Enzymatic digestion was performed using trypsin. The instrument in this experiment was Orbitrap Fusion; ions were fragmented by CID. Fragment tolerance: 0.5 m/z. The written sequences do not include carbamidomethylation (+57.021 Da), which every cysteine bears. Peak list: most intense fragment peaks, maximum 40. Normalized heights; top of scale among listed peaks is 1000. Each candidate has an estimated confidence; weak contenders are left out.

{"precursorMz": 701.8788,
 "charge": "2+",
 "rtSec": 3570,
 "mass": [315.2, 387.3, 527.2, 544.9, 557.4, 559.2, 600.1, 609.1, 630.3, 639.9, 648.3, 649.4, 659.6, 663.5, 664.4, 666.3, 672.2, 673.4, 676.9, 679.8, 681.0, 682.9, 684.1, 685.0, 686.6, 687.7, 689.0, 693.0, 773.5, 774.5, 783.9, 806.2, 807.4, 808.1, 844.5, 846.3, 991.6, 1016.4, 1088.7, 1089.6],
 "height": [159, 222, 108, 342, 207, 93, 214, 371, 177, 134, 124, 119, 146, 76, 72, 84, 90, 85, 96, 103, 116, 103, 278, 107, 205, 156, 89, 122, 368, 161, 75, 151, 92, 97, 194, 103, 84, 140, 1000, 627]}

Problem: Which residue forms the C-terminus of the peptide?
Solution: Arginine, written R.

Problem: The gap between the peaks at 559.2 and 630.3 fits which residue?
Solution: The two peaks differ by 71.1; this matches alanine (A), residue mass 71.0.

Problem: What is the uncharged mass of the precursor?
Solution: The m/z less the proton mass (1.00728), all multiplied by 2, is 1401.743 Da.

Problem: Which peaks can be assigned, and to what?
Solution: y10 (1088.7), y10 M+1 (1089.6), y11 2+ (609.1), y7 (773.5), y10 2+ (544.9), y3 (387.3), y5 (557.4), y6 (686.6), y8 (844.5), b6 (630.3), y7 M+1 (774.5), b3 (315.2), b10 (1016.4), precursor-H2O 2+ (693.0), b8 (846.3), b5 (559.2), y12 2+ (666.3), y9 (991.6)

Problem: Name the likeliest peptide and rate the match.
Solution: ADQPFASEGIVLR (99%)

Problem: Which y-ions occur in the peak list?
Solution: y3, y5, y6, y7, y8, y9, y10, y11 and y12.

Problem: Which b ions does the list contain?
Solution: b3, b5, b6, b8 and b10.

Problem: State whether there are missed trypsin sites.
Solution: The peptide contains none.